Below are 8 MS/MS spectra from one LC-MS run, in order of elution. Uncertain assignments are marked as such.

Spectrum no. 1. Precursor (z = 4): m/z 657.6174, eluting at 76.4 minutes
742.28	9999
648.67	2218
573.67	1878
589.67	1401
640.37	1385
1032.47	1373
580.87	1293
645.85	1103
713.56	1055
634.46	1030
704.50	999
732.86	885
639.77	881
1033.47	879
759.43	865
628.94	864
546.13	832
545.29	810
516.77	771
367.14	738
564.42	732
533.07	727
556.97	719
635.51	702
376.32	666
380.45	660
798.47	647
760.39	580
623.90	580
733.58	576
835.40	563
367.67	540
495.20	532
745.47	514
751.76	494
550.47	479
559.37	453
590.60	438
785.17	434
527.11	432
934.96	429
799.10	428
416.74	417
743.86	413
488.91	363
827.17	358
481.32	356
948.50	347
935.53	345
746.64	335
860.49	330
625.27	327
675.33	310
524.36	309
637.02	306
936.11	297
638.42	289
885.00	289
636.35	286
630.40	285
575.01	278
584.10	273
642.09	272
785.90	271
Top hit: (tmt)-TLTISDN(deam)GIGM(ox)TSEEVK(tmt)K(tmt) (confidence 90%)
Mods: a TMT 6/10/11-plex tag on the N-terminus, deamidation on N7, oxidation on M11, a TMT 6/10/11-plex tag on K17 and a TMT 6/10/11-plex tag on K18
Matched intensity: 40%
Backbone bonds with an ion: 9 of 17
Fragment matches:
| m/z | ion |
|---|---|
| 742.28 | y9^2 |
| 573.67 | b9^2 |
| 1032.47 | b8 |
| 713.56 | y8^2 |
| 732.86 | y9-18^2 |
| 639.77 | y7^2 |
| 1033.47 | b8 M+1 |
| 545.29 | b3 |
| 376.32 | y1 |
| 798.47 | y10^2 |
| 733.58 | y2 |
| 745.47 | b5 |
| 860.49 | b6 |

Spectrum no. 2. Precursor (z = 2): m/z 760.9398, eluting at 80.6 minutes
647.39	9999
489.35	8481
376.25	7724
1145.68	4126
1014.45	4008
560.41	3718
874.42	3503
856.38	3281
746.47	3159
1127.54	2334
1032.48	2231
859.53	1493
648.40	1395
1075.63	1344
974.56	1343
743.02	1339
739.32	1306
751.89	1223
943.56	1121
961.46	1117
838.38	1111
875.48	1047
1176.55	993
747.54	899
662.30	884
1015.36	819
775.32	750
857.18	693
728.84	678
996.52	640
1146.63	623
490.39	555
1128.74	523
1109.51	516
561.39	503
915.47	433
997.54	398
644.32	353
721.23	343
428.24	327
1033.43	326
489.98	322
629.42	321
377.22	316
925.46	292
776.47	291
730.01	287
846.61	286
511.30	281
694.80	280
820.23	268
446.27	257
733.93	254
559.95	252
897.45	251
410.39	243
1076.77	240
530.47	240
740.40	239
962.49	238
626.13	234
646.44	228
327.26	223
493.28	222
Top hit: SGTVTTDLVSAIK(tmt) (confidence 99%)
Mods: a TMT 6/10/11-plex tag on K13
Matched intensity: 84%
Backbone bonds with an ion: 9 of 12
Fragment matches:
| m/z | ion |
|---|---|
| 647.39 | y4 |
| 489.35 | y2 |
| 376.25 | y1 |
| 1145.68 | b12 |
| 1014.45 | b11-18 |
| 560.41 | y3 |
| 874.42 | b9 |
| 856.38 | b9-18 |
| 746.47 | y5 |
| 1127.54 | b12-18 |
| 1032.48 | b11 |
| 859.53 | y6 |
| 648.40 | y4 M+1 |
| 1075.63 | y8 |
| 974.56 | y7 |
| 751.89 | prec-18^2 |
| 943.56 | b10-18 |
| 961.46 | b10 |
| 875.48 | b9 M+1 |
| 1176.55 | y9 |
| 747.54 | y5 M+1 |
| 662.30 | b7 |
| 1015.36 | b11-18 M+1 |
| 775.32 | b8 |
| 1146.63 | b12 M+1 |
| 561.39 | y3 M+1 |
| 644.32 | b7-18 |
| 428.24 | b5-18 |
| 1033.43 | b11 M+1 |
| 377.22 | y1 M+1 |
| 776.47 | b8 M+1 |
| 446.27 | b5 |
| 1076.77 | y8 M+1 |
| 962.49 | b10 M+1 |
| 327.26 | b4-18 |

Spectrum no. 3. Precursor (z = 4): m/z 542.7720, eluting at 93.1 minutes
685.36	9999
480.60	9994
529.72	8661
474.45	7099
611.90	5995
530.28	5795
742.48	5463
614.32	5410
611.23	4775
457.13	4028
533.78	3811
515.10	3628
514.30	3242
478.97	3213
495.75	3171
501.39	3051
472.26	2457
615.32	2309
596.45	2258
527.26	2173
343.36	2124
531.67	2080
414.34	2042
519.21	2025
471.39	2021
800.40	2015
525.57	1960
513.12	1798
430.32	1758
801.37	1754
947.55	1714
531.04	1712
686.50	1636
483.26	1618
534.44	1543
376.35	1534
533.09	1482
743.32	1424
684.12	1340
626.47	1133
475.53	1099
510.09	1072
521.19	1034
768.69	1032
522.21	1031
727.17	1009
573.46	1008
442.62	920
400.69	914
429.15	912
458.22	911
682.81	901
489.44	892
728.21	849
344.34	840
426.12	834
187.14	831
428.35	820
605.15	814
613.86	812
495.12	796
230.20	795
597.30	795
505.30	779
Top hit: (tmt)-LASLADM(ox)YVN(deam)DAFGAAHR (confidence 70%) or none of these (confidence 30%)
Fragment matches:
| m/z | ion |
|---|---|
| 480.60 | y9^2 |
| 529.72 | y10^2 |
| 742.48 | y13^2 |
| 614.32 | b4 |
| 611.23 | y11^2 |
| 457.13 | y12^3 |
| 501.39 | b3 |
| 615.32 | b4 M+1 |
| 596.45 | b4-18 or b9-18^2 |
| 343.36 | b1 |
| 414.34 | b2 |
| 519.21 | y14^3 |
| 800.40 | b6 |
| 947.55 | b7 |
| 483.26 | b3-18 |

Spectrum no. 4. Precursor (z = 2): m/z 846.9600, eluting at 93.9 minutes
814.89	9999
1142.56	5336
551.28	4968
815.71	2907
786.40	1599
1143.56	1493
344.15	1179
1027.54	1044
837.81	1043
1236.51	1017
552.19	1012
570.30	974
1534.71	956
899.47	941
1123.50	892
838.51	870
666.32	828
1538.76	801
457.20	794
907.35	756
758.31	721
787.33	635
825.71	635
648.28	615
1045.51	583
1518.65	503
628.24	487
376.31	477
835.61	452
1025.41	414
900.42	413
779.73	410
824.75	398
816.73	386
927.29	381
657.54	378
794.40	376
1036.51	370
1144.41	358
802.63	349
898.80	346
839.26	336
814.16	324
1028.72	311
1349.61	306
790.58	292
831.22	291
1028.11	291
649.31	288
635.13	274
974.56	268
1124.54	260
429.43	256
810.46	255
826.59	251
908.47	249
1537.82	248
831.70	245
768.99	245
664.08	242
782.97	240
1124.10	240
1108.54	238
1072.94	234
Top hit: (tmt)-NILSEIQN(deam)GTFAR (confidence 99%)
Mods: a TMT 6/10/11-plex tag on the N-terminus and deamidation on N8
Matched intensity: 51%
Backbone bonds with an ion: 9 of 12
Fragment matches:
| m/z | ion |
|---|---|
| 1142.56 | b8 |
| 551.28 | y5 |
| 786.40 | b5 |
| 1143.56 | b8 M+1 |
| 344.15 | b1 |
| 1027.54 | b7 |
| 837.81 | prec-18^2 |
| 1236.51 | y11 |
| 552.19 | y5 M+1 |
| 570.30 | b3 |
| 899.47 | b6 |
| 1123.50 | y10 |
| 666.32 | y6 |
| 457.20 | b2 |
| 907.35 | y8 |
| 758.31 | a5 |
| 787.33 | b5 M+1 |
| 648.28 | y6-18 |
| 1518.65 | b12 |
| 900.42 | b6 M+1 |
| 794.40 | y7 |
| 1036.51 | y9 |
| 1349.61 | y12 |
| 908.47 | y8 M+1 |

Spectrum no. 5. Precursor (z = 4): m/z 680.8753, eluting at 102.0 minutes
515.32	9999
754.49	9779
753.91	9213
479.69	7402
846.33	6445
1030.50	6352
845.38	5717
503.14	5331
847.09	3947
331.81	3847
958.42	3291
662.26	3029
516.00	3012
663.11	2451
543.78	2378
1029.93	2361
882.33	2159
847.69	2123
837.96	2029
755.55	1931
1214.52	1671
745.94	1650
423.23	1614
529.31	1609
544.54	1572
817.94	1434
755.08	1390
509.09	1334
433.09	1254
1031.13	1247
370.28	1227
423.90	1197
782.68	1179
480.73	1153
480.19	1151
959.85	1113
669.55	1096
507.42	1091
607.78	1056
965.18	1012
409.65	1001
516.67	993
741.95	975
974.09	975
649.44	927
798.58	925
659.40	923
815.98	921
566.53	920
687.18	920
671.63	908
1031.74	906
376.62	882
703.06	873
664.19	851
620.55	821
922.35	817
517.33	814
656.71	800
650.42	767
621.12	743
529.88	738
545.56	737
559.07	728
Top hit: (tmt)-NEEGWIAGQPGLILHTINN(deam)GK(tmt) (confidence 65%) or (tmt)-NEEGWIAGQPGLILHTIN(deam)NGK(tmt) (confidence 30%)
The doubt is over which residue is modified.
Fragment matches (best match):
| m/z | ion |
|---|---|
| 515.32 | b7^2 |
| 753.91 | y12^2 |
| 479.69 | b6^2 |
| 846.33 | y14^2 |
| 1030.50 | b17^2 |
| 845.38 | b5 |
| 503.14 | y12^3 |
| 331.81 | y4^2 |
| 958.42 | b6 |
| 662.26 | y4 |
| 1214.52 | b9 |
| 817.94 | y13^2 |
| 507.42 | y7^2 |
| 659.40 | b4 |

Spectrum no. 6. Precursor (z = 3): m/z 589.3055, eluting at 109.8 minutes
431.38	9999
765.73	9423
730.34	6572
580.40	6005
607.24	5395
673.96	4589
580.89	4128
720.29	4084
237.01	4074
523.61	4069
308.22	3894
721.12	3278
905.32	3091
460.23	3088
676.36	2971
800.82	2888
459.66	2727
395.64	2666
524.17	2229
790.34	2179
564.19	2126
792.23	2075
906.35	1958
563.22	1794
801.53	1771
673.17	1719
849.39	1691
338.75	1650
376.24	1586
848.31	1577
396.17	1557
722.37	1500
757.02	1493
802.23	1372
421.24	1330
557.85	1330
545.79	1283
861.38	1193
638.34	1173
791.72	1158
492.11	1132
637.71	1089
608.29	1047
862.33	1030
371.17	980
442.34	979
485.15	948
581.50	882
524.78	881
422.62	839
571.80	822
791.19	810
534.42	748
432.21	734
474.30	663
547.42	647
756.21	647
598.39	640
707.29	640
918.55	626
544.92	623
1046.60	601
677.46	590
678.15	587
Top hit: (tmt)-GEFINAGQIDALAAM(ox) (confidence 99%)
Mods: a TMT 6/10/11-plex tag on the N-terminus and oxidation on M15
Matched intensity: 53%
Backbone bonds with an ion: 12 of 14
Fragment matches:
| m/z | ion |
|---|---|
| 765.73 | b13^2 |
| 730.34 | b12^2 |
| 580.40 | b9^2 |
| 607.24 | y6 |
| 720.29 | y7 |
| 237.01 | y2 |
| 523.61 | b8^2 |
| 308.22 | y3 |
| 905.32 | y9 |
| 460.23 | b7^2 |
| 676.36 | b4 |
| 800.82 | b14^2 |
| 790.34 | b5 |
| 906.35 | y9 M+1 |
| 563.22 | b3 |
| 848.31 | y8 |
| 421.24 | y4 |
| 861.38 | b6 |
| 492.11 | y5 |
| 637.71 | b10^2 |
| 608.29 | y6 M+1 |
| 791.19 | b5 M+1 |
| 474.30 | y5-18 |
| 756.21 | b13-18^2 |
| 918.55 | b7 |
| 1046.60 | b8 |
| 677.46 | b4 M+1 |

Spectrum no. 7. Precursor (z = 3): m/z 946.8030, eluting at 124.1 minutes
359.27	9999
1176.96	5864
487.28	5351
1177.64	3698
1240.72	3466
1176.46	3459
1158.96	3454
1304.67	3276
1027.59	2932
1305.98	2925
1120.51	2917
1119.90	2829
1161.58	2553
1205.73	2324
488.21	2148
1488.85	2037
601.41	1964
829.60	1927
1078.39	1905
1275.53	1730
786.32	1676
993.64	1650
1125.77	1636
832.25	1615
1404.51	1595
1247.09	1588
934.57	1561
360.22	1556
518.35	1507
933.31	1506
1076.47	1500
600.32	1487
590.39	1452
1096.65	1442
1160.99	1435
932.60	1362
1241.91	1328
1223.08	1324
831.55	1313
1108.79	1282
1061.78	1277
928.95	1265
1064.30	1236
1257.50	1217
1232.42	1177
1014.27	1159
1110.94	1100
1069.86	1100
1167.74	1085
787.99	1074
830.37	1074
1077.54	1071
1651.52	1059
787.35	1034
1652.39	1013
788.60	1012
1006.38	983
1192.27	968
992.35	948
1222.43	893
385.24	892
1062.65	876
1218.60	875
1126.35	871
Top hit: STTIDPDVYAIVETSGQQFWLQPSR (confidence 99%)
Mods: none
Matched intensity: 42%
Backbone bonds with an ion: 11 of 24
Fragment matches:
| m/z | ion |
|---|---|
| 359.27 | y3 |
| 1176.96 | b21^2 |
| 487.28 | y4 |
| 1240.72 | b22^2 |
| 1120.51 | b20^2 |
| 488.21 | y4 M+1 |
| 1275.53 | b12 |
| 786.32 | y6 |
| 832.25 | y14^2 |
| 1404.51 | b13 |
| 360.22 | y3 M+1 |
| 518.35 | b5 |
| 933.31 | y7 |
| 600.32 | y5 |
| 1160.99 | y20^2 |
| 1110.94 | b20-18^2 |
| 1167.74 | b21-18^2 |
| 787.99 | b15-18^2 |
| 787.35 | y6 M+1 |
| 992.35 | b9 |
| 385.24 | b4-18 |
| 1218.60 | y21^2 |

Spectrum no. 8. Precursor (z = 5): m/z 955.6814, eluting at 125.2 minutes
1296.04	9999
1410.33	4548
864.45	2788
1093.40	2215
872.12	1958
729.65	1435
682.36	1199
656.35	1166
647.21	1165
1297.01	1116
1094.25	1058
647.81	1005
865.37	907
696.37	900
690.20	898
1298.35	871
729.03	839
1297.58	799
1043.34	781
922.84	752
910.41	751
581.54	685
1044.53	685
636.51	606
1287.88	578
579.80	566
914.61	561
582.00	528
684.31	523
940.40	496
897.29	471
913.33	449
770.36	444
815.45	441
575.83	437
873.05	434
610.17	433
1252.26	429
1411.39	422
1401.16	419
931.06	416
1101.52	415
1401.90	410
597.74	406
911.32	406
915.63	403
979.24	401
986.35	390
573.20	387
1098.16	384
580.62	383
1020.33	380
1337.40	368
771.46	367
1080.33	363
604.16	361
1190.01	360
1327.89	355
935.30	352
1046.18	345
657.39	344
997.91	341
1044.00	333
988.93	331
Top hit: (tmt)-VTLINESDGLNK(tmt)TIEVPDDQYILDAAEEQGIDLPYSC(cam)R and a sodium ion in place of a proton (+21.982 Da), position not fixed by the fragments (confidence 40%) or none of these (confidence 60%)
Fragment matches:
| m/z | ion |
|---|---|
| 1296.04 | y22^2 |
| 1093.40 | b16^2 |
| 872.12 | b12^2 |
| 682.36 | y5 |
| 656.35 | b4 |
| 910.41 | y7 |
| 770.36 | b5 |
| 1101.52 | b8 |
| 911.32 | y7 M+1 |
| 657.39 | b4 M+1 |

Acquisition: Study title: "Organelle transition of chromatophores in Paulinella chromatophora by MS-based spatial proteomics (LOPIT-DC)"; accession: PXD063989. Organism(s): Paulinella chromatophora. Spatial proteomics (LOPIT-DC) of the amoeba Paulinella chromatophora to map protein localisation, including the recently acquired photosynthetic chromatophore organelle. Four independent cultures were lysed and fractionated by differential ultracentrifugation into 10 fractions plus whole cell lysate, which were TMT-labelled and pooled per replicate. Experimental condition: material: cells; channels: 10 differential centrifugation fractions plus whole cell lysate. The proteins underwent trypsin digestion. MS/MS on Orbitrap Fusion Lumos, fragmentation by CID. Low-resolution MS/MS; allow 0.5 m/z on fragment masses.